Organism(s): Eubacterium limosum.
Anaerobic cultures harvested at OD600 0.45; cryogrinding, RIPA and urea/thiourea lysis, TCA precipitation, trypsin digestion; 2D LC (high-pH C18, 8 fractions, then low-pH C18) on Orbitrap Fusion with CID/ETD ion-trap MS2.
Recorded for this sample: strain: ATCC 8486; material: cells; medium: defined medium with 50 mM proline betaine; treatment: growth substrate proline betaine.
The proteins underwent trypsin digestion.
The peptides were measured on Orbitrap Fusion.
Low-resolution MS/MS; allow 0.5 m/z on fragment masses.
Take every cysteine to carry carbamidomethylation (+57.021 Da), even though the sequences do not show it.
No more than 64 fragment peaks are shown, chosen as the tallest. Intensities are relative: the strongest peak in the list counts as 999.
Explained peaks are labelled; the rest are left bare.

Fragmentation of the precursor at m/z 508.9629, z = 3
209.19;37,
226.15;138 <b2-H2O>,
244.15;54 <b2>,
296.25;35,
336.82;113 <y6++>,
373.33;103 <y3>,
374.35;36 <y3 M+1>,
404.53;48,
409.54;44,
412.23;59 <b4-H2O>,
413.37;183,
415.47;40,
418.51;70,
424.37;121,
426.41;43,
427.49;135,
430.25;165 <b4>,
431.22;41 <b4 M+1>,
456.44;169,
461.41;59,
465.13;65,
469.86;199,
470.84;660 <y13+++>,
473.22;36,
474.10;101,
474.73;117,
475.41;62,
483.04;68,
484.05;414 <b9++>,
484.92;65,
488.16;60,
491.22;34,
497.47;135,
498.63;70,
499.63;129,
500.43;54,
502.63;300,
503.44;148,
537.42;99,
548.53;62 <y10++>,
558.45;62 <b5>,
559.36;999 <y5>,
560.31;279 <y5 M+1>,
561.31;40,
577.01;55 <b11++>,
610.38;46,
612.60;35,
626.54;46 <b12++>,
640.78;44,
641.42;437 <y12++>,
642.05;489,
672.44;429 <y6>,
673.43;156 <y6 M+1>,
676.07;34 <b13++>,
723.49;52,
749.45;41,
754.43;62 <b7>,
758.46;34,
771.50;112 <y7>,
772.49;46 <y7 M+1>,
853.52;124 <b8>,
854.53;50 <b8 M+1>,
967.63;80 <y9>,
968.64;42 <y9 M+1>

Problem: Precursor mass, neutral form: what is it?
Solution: 1523.867 Da [(m/z − 1.00728) × 3].

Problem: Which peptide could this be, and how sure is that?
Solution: DKGEKPVVLGEVVR
Estimated probability: 0.99
Alternative assignments: none close

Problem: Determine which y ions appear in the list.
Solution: y3, y5, y6, y7, y9, y10, y12 and y13.

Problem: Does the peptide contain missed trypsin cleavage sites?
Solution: After K2; 1 in total.

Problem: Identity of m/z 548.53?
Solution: It is y10++ at m/z 548.53: the last 10 residues (KPVVLGEVVR), charge 2+.